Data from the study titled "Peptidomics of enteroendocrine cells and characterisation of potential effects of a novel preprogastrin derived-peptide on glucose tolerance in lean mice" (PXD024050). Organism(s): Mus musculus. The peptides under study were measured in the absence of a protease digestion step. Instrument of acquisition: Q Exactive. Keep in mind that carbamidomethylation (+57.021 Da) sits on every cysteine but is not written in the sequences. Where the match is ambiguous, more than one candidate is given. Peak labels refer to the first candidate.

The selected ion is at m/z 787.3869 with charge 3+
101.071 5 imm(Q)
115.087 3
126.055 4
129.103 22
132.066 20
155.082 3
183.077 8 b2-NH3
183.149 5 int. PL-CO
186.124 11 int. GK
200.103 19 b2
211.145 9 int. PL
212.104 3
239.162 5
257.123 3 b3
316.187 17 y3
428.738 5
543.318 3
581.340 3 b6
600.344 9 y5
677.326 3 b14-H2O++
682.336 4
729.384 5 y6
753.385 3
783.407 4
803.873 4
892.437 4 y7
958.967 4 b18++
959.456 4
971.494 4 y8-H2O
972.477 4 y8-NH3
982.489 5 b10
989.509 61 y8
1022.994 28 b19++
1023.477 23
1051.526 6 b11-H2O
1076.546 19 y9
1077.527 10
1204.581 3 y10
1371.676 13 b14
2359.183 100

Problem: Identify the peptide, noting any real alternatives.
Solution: AQGKPVSGQESSQSPYERQPLS, 99%